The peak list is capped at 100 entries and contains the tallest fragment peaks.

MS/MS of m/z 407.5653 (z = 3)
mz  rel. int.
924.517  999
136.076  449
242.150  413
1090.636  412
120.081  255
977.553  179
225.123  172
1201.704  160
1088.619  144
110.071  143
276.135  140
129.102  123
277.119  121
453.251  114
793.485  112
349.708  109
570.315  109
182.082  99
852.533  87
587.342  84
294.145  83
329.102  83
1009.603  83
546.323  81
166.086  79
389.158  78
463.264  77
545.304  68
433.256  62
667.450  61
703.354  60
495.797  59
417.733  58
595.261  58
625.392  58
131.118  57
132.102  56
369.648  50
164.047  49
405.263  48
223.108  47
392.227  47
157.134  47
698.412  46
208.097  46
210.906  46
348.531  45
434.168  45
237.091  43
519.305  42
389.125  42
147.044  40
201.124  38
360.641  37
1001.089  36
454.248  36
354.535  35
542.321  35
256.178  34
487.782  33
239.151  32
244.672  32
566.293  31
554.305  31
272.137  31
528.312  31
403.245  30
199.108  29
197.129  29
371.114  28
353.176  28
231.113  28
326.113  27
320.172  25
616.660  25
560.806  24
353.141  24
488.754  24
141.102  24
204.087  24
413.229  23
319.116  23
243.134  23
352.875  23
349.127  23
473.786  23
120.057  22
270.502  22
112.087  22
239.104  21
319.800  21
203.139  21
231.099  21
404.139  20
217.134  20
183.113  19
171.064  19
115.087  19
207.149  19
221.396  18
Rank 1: RYIHKLYDL, very strong
Modifications: none
Monoisotopic mass: 1219.6713 Da
Precursor mass error: +2.2 ppm
Matched intensity: 18%
Cleavages seen: 6 of 8
Neutral mass: 1219.674 Da
Fragment matches:
110.071  imm. H
112.087  imm. R-NH3
132.102  y_1
136.076  imm. Y
217.134  b_3++
320.172  b_2
349.708  b_5++
405.263  a_3
433.256  b_3
487.782  b_7++
542.321  a_4
545.304  b_8++
570.315  b_4
698.412  b_5
793.485  b_6-H2O

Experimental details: Organism: Homo sapiens. Recorded for this sample: material: primary tumor tissue (large intestine); clinical group: colorectal adenocarcinoma; extract: HLA class I peptides (W6/32 immunoprecipitation). The experiment did not involve protease digestion of the sample. Acquisition was done on Orbitrap Ascend.